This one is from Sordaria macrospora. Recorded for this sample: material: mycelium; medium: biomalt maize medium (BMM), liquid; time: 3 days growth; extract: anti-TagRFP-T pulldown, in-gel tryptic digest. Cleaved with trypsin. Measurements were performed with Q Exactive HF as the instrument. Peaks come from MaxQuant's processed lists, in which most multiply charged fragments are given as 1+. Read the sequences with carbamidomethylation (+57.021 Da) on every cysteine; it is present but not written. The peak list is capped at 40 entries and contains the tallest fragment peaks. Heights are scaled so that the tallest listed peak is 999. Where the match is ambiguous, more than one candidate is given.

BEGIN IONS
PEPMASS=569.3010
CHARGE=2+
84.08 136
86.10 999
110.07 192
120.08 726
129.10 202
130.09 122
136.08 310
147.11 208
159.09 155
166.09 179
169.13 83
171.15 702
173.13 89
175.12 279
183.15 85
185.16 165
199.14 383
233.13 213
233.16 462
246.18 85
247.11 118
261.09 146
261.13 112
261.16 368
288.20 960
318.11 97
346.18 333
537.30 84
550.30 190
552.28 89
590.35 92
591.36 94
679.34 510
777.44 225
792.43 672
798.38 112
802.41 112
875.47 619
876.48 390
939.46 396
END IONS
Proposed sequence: VVM(ox)IEFDLR (99%)
Monoisotopic mass: 1136.5900 Da
Bonds covered: 6 of 8
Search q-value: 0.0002
Neutral mass: 1136.587 Da
Ions assigned: L/I immonium = 86.10, y2 = 288.20, F immonium = 120.08, a2 = 171.15, y6 = 792.43, y7-64 = 875.47, y5 = 679.34, y7 = 939.46, b2 = 199.14, b3 = 346.18, y1 = 175.12, int. M(ox)I-28 = 233.13, y4 = 550.30, int. VM(ox) = 247.11, int. M(ox)I = 261.13, precursor-64^2 = 537.30